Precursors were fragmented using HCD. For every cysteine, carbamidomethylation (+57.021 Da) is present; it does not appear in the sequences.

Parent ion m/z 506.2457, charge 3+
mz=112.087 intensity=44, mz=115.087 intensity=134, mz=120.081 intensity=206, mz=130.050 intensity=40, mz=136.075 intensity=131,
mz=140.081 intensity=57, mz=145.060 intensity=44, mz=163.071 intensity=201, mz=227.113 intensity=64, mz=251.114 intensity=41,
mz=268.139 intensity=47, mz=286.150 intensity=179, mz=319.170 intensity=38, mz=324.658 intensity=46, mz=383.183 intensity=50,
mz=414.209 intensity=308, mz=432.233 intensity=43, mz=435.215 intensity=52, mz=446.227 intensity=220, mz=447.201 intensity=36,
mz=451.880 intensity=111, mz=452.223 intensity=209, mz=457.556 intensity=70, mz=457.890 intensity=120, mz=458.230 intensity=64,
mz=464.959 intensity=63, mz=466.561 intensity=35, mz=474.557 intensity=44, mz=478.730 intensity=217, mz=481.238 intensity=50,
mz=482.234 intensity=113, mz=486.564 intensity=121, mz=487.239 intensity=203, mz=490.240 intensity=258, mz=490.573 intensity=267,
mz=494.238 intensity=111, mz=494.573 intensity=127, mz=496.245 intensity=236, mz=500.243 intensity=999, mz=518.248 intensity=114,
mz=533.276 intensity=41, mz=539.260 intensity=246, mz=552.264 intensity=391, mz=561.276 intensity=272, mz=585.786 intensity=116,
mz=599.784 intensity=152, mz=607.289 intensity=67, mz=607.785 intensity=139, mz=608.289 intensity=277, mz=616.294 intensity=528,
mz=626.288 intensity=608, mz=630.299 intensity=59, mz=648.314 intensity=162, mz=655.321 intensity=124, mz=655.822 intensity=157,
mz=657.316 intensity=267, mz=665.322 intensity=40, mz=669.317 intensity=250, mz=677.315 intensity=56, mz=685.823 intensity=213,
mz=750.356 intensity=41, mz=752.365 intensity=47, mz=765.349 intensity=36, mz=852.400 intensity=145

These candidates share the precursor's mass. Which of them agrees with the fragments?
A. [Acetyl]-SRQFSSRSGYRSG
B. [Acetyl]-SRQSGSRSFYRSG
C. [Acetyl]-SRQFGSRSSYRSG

A.

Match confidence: confident, 99%
Assignments:
112.087  imm(R-NH3)
120.081  imm(F)
130.050  b1
136.075  imm(Y)
145.060  y2-H2O
163.071  y2
268.139  b2-H2O
286.150  b2
319.170  y3
324.658  b5^2
383.183  y7-NH3^2
414.209  b3
432.233  int RQF
435.215  y8^2
446.227  b7^2
478.730  y9^2
482.234  y4
500.243  precursor-H2O^3
518.248  b9^2
539.260  y5
552.264  y10^2
561.276  b4
599.784  b10^2
607.289  y11-H2O^2
607.785  y11-NH3^2
616.294  y11^2
626.288  y6
630.299  b5-H2O
648.314  b5
669.317  b11-NH3^2
685.823  y12-NH3^2
852.400  y8-NH3